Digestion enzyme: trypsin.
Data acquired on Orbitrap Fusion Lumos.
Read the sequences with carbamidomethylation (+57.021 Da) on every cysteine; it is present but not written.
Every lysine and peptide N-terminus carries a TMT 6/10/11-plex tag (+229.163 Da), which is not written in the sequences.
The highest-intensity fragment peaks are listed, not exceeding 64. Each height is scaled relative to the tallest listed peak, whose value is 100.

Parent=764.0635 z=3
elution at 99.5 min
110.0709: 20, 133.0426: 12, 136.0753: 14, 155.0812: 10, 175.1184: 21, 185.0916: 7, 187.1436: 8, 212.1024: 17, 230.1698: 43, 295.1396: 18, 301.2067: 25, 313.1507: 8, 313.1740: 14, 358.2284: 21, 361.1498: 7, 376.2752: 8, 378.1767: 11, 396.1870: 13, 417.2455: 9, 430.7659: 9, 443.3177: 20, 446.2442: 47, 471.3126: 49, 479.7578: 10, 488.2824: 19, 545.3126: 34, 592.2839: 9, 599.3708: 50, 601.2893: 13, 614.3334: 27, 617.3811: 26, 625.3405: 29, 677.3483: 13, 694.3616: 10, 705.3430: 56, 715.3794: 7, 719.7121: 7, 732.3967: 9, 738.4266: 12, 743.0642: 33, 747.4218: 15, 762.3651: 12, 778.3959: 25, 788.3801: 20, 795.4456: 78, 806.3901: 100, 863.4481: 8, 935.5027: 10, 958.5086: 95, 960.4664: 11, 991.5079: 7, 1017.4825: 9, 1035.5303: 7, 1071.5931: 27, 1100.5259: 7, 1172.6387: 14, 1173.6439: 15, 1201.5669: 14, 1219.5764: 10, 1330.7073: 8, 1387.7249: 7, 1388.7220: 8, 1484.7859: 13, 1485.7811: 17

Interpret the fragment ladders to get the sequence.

Precursor m/z = 764.0635, charge = 3+, neutral mass = 2289.169 Da.

y series, reading in from the C-terminus, initial value water plus a proton (19.018):
y1 175.1184: +156.1006 = R
y3 417.2455: +242.1271 = a gap consistent with E + L/I
y4 488.2824: +71.0369 = A
y5 625.3405: +137.0581 = H
y6 738.4266: +113.0861 = L/I
y7 795.4456: +57.0190 = G
y8 958.5086: +163.0630 = Y
y9 1071.5931: +113.0845 = L/I
y10 1172.6387: +101.0456 = T
y12 1330.7073: +158.0686 = a gap consistent with A + S, or G + T
y13 1387.7249: +57.0176 = G
y14 1484.7859: +97.0610 = P
From the last y ion to the whole peptide (MH+): 805.39 = a gap, not read here

b series from the N-terminal end, starting value H+ (1.007):
b2 446.2442: +445.2369 = a gap consistent with D + T, or E + S, after taking off the terminal +229.16
b3 545.3126: +99.0684 = V
b4 705.3430: +160.0304 = C(+57.02)
b5 806.3901: +101.0471 = T
b7 960.4664: +154.0763 = a gap consistent with G + P
b8 1017.4825: +57.0161 = G
b10 1219.5764: +202.0939 = a gap consistent with A + M, or T + T

The complement of y 1172.6387 lies 101.06 from b 1017.4825: T

Together the steps give [445.2369]VCTPGGTTLYGLHA[242.1271]R, with each open stretch written as its mass. L is written for L/I.

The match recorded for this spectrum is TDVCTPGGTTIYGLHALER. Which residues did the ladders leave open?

445.2369 = (tmt)-TD (calculated 445.238)
242.1271 = LE (calculated 242.127)
The peptide's calculated mass is 2289.163 Da.

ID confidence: 0.99
Labelled peaks: y1 at 175.1184 | y3 at 417.2455 | y4 at 488.2824 | y5 at 625.3405 | y5^2 at 313.1740 | y6 at 738.4266 | y7 at 795.4456 | y8 at 958.5086 | y8^2 at 479.7578 | y9 at 1071.5931 | y10 at 1172.6387 | y12 at 1330.7073 | y13 at 1387.7249 | y14 at 1484.7859 | b2 at 446.2442 | b3 at 545.3126 | b4 at 705.3430 | b5 at 806.3901 | b7 at 960.4664 | b8 at 1017.4825 | b10 at 1219.5764 | b5-H2O at 788.3801 | b9-H2O at 1100.5259 | b10-H2O at 1201.5669 | a4 at 677.3483 | a5 at 778.3959 | int(PG) at 155.0812 | int(PGG) at 212.1024 | int(TPGG) at 313.1507 | imm H at 110.0709 | imm C(cam) at 133.0426 | imm Y at 136.0753 | intact tag at 230.1698 | y10 iso1 at 1173.6439 | y13 iso1 at 1388.7220 | y14 iso1 at 1485.7811